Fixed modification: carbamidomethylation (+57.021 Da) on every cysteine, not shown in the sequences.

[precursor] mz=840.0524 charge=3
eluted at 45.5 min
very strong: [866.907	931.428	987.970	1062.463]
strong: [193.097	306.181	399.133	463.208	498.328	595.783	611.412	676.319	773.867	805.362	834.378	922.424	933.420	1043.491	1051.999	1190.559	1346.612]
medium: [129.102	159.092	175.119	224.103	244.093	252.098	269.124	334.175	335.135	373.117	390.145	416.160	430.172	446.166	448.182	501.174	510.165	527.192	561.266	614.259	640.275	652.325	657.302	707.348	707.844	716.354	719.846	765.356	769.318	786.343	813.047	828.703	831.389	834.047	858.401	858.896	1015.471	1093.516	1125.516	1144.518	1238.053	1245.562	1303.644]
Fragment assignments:
ion	m/z
y1 +R	175.12
y3 +CQ	463.21
y5 +NV	676.32
y6 +E	805.36
y7 +Q	933.42
y8 +E	1062.46
y9 +K	1190.56
y9(2+)	595.78
y10 +L	1303.64
y10(2+)	652.33
y11(2+) +Q	716.35
y12(2+) +D	773.87
y13(2+) +W	866.91
y14(2+) +E	931.43
y15(2+) +L	987.97
y16(2+) +Q	1052.00
y17(2+) +M(ox)	1125.52
b2 +(+26)-QN	269.12
b3 +M(ox)	416.16
b5 +QL	657.30
b6 +E	786.34
y11-H2O(2+)	707.35
y11-NH3(2+)	707.84
y12-NH3(2+)	765.36
y13-NH3(2+)	858.40
y14-H2O(2+)	922.42
y16-NH3(2+)	1043.49
y17-CH4SO(2+)	1093.52
b2-NH3	252.10
b3-NH3	399.13
b4-NH3	527.19
b5-NH3	640.28
b6-NH3	769.32
b11-H2O(2+)	719.85
parent-H2O(3+)	834.05
parent-NH3(3+)	834.38
int DQ	244.09
int NM(ox)Q	390.15
int WDQ	430.17
imm(W)	159.09
y13-NH3(2+) iso1	858.90
Candidate: (+26)-QNM(ox)QLEWDQLKEQENVCQR
Confidence: 25%
Measured neutral mass: 2517.135 Da

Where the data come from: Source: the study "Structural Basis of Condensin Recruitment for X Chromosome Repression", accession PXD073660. Derived from Caenorhabditis elegans. The study asks how the C. elegans dosage compensation condensin IDC is recruited to the X chromosomes and identifies SDC-3 as an adaptor binding the DPY-27 elbow. Purified recombinant condensin IDC subcomplexes and SDC-3 fragments were cross-linked with BS3 and analysed by cross-linking mass spectrometry to support cryo-EM structural modelling. Sample conditions: treatment: BS3 cross-linking; dose: 0.5 mM BS3; extract: in-gel trypsin digest of cross-linked bands. The proteins had been digested by trypsin. Data acquired on Orbitrap Ascend.